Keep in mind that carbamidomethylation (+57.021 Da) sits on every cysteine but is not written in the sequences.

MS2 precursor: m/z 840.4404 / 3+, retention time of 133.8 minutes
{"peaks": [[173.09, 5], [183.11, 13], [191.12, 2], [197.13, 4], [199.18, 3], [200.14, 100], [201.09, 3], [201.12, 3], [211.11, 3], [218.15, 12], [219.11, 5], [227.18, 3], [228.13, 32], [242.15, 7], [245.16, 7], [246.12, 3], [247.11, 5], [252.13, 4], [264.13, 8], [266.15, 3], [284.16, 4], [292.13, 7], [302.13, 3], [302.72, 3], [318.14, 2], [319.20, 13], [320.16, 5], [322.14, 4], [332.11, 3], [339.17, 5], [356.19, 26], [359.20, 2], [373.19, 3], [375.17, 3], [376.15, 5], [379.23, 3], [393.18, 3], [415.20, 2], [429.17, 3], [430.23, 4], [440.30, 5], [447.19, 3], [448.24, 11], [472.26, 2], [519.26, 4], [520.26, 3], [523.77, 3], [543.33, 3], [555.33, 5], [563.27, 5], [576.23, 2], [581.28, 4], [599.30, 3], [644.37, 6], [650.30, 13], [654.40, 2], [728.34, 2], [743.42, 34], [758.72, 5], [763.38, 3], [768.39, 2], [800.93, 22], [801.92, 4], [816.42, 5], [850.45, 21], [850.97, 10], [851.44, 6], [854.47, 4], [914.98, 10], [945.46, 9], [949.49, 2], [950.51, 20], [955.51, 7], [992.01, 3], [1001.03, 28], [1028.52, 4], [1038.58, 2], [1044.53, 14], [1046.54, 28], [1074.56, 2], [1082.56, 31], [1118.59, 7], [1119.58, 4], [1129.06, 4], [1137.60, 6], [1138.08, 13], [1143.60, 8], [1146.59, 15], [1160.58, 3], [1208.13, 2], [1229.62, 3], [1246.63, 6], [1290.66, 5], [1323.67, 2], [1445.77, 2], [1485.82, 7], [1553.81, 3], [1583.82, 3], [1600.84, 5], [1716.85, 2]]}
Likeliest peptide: NIQYTAEVN[Deamidated]GRLIPVSISDETAK
Probability correct: 99%
Other candidates: none
Bond coverage: 15 of 22 | Protein: Translocon-associated protein subunit delta (trap-4, Q9U238) | Residues: 56-78 | Taxon: Caenorhabditis elegans | Neutral mass: 2518.299 Da | Stretches of unproven order: N1-I2, E7-V8, G10-I13, V15-S16, A22-K23
What each peak is: 218.15 y2+ | 319.20 y3+ | 448.24 y4+ | 563.27 y5+ | 650.30 y6+ | 763.38 y7+ | 949.49 y9+ | 1046.54 y10+ | 523.77 y10++ | 1485.82 y14+ | 743.42 y14++ | 800.93 y15++ | 914.98 y17++ | 950.51 y18++ | 1001.03 y19++ | 1082.56 y20++ | 1146.59 y21++ | 228.13 b2+ | 356.19 b3+ | 519.26 b4+ | 201.12 y2-NH3+ | 430.23 y4-H2O+ | 1028.52 y10-H2O+ | 1583.82 y15-NH3+ | 1138.08 y21-NH3++ | 211.11 b2-NH3+ | 339.17 b3-NH3+ | 1553.81 b14-NH3+ | 200.14 a2+ | 173.09 internal TA | 197.13 internal PV | 199.18 internal LI-CO | 201.09 internal AE | 227.18 internal LI | 242.15 internal IQ | 264.13 internal QY-CO | 266.15 internal PVS-H2O | 284.16 internal PVS | 292.13 internal QY | 302.13 internal TAE | 332.11 internal SDE | 375.17 internal QYT-H2O | 393.18 internal QYT | 440.30 internal GRLI | 599.30 internal PVSISD

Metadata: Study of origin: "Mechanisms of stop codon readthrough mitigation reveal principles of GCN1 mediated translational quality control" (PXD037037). Species listed for the study: Caenorhabditis elegans and Homo sapiens. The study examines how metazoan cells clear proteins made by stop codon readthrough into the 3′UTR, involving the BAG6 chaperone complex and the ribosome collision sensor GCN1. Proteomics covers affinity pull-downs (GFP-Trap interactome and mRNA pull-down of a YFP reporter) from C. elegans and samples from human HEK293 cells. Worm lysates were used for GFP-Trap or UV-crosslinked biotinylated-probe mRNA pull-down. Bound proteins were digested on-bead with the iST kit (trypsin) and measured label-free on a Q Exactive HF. Peptides were generated by digestion with trypsin. Spectra from Q Exactive HF, fragmentation method HCD.